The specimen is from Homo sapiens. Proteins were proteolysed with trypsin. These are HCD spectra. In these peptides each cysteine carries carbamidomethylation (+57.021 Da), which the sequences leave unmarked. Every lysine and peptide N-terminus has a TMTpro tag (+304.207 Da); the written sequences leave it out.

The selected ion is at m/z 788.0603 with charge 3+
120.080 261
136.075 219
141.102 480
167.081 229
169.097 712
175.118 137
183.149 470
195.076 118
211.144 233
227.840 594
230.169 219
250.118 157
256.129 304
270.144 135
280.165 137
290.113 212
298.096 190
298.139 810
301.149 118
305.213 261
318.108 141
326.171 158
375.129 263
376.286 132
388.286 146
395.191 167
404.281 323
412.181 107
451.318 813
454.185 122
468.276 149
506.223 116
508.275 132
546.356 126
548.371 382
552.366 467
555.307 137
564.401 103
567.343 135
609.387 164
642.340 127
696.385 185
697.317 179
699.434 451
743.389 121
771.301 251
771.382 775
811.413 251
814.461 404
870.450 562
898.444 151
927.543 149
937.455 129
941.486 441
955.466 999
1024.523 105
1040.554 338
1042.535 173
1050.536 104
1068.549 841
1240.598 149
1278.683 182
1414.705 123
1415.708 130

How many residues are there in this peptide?
15 residues.

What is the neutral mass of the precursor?
Neutral mass = 3 × (m/z − 1.00728) = 2361.159 Da.

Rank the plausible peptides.
YSSEVATES[+79.9663]PLDFTK (99%)

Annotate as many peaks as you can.
120.080 = immonium F | 136.075 = immonium Y | 305.213 = cleaved tag | 326.171 = int PLD | 451.318 = y1 | 468.276 = b1 | 552.366 = y2 | 555.307 = b2 | 642.340 = b3 | 699.434 = y3 | 743.389 = a4 | 771.382 = b4 | 814.461 = y4 | 870.450 = b5 | 927.543 = y5 | 941.486 = b6 | 1024.523 = b7-H2O | 1042.535 = b7 | 1240.598 = b9-H3PO4

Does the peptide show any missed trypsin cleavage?
Missed cleavages: none.

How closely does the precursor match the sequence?
Since the calculated m/z is 788.0619, the error works out to -2.0 ppm.